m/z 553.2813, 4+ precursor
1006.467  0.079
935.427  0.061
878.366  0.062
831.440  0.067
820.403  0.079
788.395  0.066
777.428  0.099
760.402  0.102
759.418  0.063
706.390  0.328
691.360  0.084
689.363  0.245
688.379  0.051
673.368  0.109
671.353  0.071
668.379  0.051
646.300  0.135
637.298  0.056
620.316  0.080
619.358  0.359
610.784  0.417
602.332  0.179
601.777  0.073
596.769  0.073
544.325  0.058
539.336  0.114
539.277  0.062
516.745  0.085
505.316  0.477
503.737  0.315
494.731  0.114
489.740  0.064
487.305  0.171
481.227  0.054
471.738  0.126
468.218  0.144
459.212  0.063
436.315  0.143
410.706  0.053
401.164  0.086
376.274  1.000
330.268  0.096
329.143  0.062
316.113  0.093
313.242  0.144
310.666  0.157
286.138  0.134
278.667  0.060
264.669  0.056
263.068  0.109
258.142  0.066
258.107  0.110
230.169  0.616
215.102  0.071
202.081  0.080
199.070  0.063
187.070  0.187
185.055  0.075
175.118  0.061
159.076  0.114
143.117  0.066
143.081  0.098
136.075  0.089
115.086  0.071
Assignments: 115.086: int AA-CO; 143.081: int AA; 159.076: int AS; 187.070: int DA; 199.070: b2-CH4SO; 202.081: int SN; 215.102: int VD; 230.169: tag ion; 258.107: int DAA; 263.068: b2; 286.138: int DAV; 310.666: b3^2; 316.113: int AED; 329.143: int DAAA; 376.274: y1; 401.164: int DAVD; 410.706: b5^2; 459.212: b6-H2O^2; 468.218: b6^2; 487.305: y2-H2O; 494.731: b7-H2O^2; 503.737: b7^2; 505.316: y2; 544.325: int DK[+229.1629]A; 601.777: b9-H2O^2; 602.332: y3-NH3; 610.784: b9^2; 619.358: y3; 637.298: b10-H2O^2; 646.300: b10^2; 673.368: int DK[+229.1629]AE; 688.379: y4-H2O; 689.363: y4-NH3; 691.360: b4; 706.390: y4; 759.418: y5-H2O; 760.402: y5-NH3; 777.428: y5; 820.403: b5; 831.440: y6-NH3; 935.427: b6; 1006.467: b7
Possible identities:
#1 M[+15.9949]DK[+229.1629]AEDAVDAAAASNEK[+229.1629], 99%
PTMs: oxidation on M1, a TMT 6/10/11-plex tag on K3 and a TMT 6/10/11-plex tag on K17
Formula: C85[13C]8H154N22[15N]2O35S
Calculated mass: 2209.0938 Da
Precursor mass error: +1.0 ppm
Share of listed intensity explained: 80%
Protein match: Fungal lipase-type domain-containing protein (CHLRE_09g390615v5, A0A2K3DE56)
Protein's organism: Chlamydomonas reinhardtii
Neutral mass: 2209.096 Da

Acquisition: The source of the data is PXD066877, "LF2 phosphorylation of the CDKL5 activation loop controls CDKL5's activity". Origin (species): Chlamydomonas reinhardtii. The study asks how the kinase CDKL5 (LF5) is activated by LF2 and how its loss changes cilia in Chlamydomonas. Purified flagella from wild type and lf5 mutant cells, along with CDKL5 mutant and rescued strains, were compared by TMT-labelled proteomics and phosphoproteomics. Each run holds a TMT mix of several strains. Sample conditions: method: TMT 6-plex, Q Exactive Plus. Peptides were generated by digestion with trypsin. Fragmentation used: HCD.